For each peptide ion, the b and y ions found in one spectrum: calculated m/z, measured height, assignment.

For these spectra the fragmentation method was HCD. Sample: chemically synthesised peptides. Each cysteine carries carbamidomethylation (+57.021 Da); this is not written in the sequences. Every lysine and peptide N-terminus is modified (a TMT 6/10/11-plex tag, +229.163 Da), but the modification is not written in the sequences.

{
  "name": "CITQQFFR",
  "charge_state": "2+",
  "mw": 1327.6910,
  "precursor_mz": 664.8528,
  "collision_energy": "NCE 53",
  "peak_mz": [175.1190, 322.1874, 390.2009, 469.2558, 503.2849, 597.3143, 604.3326, 732.3912, 826.4206, 860.4498],
  "relInt": [450, 70, 1000, 30, 300, 20, 200, 80, 20, 20],
  "annotation": ["y1", "y2", "b1", "y3", "b2", "y4", "b3", "b4", "y6", "b5"]
}

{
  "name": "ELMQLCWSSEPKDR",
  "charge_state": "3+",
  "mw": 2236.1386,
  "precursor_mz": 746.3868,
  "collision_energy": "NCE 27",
  "peak_mz": [175.1190, 290.1459, 359.2128, 372.7319, 437.2532, 472.2969, 480.7692, 524.2852, 603.3373, 617.3249, 697.3402, 731.3959, 744.4565, 753.8823, 817.9116, 844.4800, 883.4318, 939.9738, 960.5312, 1004.5106, 1032.0208, 1047.5632, 1233.6425, 1493.6967],
  "relInt": [1000, 30, 230, 860, 30, 160, 60, 120, 160, 160, 110, 340, 200, 150, 110, 230, 120, 210, 70, 250, 930, 90, 50, 80],
  "annotation": ["y1", "y2", "b1", "y4++", "y5++", "b2", "y6++", "y7++", "b3", "y8++", "y9++", "b4", "y4", "y10++", "y11++", "b5", "y12++", "y13++", "y6", "b6", "b13++", "y7", "y8", "b10"]
}

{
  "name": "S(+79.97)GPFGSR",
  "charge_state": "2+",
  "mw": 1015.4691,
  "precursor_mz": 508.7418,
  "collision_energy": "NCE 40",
  "peak_mz": [175.1190, 262.1510, 282.1505, 319.1725, 397.1686, 454.1900, 466.2408, 551.2428, 563.2936, 620.3151, 698.3112, 755.3327, 842.3647],
  "relInt": [1000, 120, 110, 240, 370, 170, 110, 70, 310, 670, 160, 100, 20],
  "annotation": ["y1", "y2", "y5++", "y3", "b1", "b2", "y4", "b3", "y5", "y6", "b4", "b5", "b6"]
}

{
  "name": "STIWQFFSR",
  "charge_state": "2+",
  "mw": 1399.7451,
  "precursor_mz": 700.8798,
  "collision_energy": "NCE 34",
  "peak_mz": [175.1190, 262.1510, 317.2022, 409.2194, 418.2499, 531.3340, 556.2878, 684.3464, 717.4133, 845.4719, 870.4257, 983.5098, 992.5403, 1084.5575, 1139.6086, 1226.6407],
  "relInt": [960, 187, 626, 147, 547, 1000, 187, 227, 507, 693, 347, 160, 373, 267, 147, 133],
  "annotation": ["y1", "y2", "b1", "y3", "b2", "b3", "y4", "y5", "b4", "b5", "y6", "y7", "b6", "y8", "b7", "b8"]
}

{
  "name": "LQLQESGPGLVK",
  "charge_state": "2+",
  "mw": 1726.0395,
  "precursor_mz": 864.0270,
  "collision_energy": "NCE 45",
  "peak_mz": [343.2543, 376.2757, 471.3128, 475.3441, 584.3969, 588.4282, 645.4497, 712.4555, 742.5024, 799.5239, 841.4981, 886.5559, 928.5301, 985.5516, 1015.5985, 1082.6044, 1139.6259],
  "relInt": [840, 550, 1000, 250, 290, 60, 40, 260, 150, 100, 170, 70, 80, 80, 20, 10, 50],
  "annotation": ["b1", "y1", "b2", "y2", "b3", "y3", "y4", "b4", "y5", "y6", "b5", "y7", "b6", "b7", "y8", "b8", "b9"]
}

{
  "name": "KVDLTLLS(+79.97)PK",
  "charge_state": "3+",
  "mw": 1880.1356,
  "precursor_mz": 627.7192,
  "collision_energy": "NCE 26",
  "peak_mz": [237.1679, 294.2177, 343.7519, 376.2757, 377.2091, 401.2654, 433.7511, 457.8074, 473.3285, 508.3312, 564.8733, 621.4153, 640.3268, 753.4109, 801.5234, 866.4950, 914.6075, 967.5427, 1015.6552, 1080.6267, 1128.7393],
  "relInt": [20, 20, 30, 80, 20, 640, 20, 110, 1000, 250, 430, 350, 80, 30, 10, 10, 10, 20, 20, 40, 20],
  "annotation": ["y2++", "b1++", "b2++", "y1", "y4++", "b3++", "y5++", "b4++", "y2", "b5++", "b6++", "b7++", "y3", "y4", "b3", "y5", "b4", "y6", "b5", "y7", "b6"]
}